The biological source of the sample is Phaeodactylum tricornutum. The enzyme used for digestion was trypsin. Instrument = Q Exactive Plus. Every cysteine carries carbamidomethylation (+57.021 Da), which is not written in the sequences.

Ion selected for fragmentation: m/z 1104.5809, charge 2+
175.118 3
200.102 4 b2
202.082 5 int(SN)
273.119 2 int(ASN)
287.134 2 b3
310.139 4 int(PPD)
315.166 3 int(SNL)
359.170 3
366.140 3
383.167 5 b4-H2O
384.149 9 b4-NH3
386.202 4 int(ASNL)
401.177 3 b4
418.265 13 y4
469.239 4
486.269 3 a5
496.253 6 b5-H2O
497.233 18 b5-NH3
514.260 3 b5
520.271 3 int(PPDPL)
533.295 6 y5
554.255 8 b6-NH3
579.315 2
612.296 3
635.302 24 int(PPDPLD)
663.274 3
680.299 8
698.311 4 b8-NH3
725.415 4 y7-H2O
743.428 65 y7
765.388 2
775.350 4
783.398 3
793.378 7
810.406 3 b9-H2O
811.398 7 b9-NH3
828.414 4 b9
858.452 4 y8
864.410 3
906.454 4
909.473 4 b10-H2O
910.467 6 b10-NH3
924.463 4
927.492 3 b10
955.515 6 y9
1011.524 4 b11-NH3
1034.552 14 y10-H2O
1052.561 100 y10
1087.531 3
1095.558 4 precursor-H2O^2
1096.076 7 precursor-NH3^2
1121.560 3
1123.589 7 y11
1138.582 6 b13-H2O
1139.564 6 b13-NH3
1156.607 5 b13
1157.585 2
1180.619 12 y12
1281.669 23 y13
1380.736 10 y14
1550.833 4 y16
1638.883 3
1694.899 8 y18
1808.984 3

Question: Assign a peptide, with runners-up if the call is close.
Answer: QASNLGSGLVTGAPPDPLDGTIK [confident]

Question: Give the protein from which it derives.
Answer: Tic22-like protein (PTTT1_LOCUS9212, A0A8J9T7E1), residues 162 to 184.